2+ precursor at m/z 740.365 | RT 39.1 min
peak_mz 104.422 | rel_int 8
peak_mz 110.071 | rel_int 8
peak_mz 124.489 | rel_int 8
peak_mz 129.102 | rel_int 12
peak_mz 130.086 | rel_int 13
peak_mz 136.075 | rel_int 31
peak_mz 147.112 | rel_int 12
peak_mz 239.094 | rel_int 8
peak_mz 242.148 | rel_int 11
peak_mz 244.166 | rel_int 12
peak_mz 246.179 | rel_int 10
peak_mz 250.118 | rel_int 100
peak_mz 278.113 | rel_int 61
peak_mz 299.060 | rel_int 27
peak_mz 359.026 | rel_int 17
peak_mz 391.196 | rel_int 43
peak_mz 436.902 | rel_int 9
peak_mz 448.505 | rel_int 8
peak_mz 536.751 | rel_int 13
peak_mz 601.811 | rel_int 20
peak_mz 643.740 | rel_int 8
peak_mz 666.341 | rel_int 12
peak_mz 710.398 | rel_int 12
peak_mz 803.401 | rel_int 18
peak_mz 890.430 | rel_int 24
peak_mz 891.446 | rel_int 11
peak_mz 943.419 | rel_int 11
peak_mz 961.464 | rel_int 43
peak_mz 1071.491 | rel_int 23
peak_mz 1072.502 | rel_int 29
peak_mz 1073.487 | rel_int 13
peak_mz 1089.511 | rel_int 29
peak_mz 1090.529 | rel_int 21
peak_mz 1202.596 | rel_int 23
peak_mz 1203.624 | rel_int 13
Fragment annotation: 147.112 (y1), 246.179 (y2), 666.341 (y5), 803.401 (y6), 890.430 (y7), 961.464 (y8), 1089.511 (y9), 1202.596 (y10), 601.811 (y10 2+), 278.113 (b2), 391.196 (b3), 1071.491 (b9), 129.102 (y1-H2O), 130.086 (y1-NH3), 1072.502 (y9-NH3), 536.751 (y9-NH3 2+), 250.118 (a2), 242.148 (int IQ), 110.071 (imm. H), 136.075 (imm. Y)
Suggested sequence: NYIQASHQEYVK - 99%
Calculated mass: 1478.7154 Da
Matched intensity: 74%
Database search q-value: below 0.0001
Organism: Bacillus atrophaeus
Order not fixed by the main ion series: N1-Y2, Q8-E9

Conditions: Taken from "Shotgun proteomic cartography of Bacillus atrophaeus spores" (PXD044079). The sample originates from Bacillus atrophaeus ATCC 9372. The enzyme used for digestion was trypsin. Tandem mass spectra were obtained on Q Exactive HF.